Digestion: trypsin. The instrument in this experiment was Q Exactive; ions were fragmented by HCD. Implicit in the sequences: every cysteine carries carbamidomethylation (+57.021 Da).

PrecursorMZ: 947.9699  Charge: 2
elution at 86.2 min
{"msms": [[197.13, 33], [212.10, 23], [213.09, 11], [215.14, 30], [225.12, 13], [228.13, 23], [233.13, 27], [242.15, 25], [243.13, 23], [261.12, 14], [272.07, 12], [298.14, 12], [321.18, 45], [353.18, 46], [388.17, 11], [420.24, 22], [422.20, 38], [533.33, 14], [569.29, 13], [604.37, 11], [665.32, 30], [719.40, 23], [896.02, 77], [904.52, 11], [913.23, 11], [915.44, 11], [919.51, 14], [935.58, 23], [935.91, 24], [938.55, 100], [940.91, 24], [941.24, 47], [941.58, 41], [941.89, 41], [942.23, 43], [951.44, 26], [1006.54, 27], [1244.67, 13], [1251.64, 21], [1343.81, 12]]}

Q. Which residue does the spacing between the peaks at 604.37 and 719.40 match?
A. With a residue mass of 115.03, aspartate (D) matches the gap of 115.03.

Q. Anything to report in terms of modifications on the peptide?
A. The answer is no.

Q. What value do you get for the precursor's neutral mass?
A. 1893.925 Da, calculated as (m/z − 1.00728) × 2.

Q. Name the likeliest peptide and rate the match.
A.
- ELQCINMSSLDALVSSK [99%]

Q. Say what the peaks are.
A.
ion	m/z
a2+	215.14
b2-H2O+	225.12
b2+	243.13
y3+	321.18
b3-H2O+	353.18
int CIN	388.17
y4+	420.24
y5+	533.33
y11++	569.29
y6+	604.37
y7+	719.40
y9+	919.51
y10+	1006.54
y12+	1251.64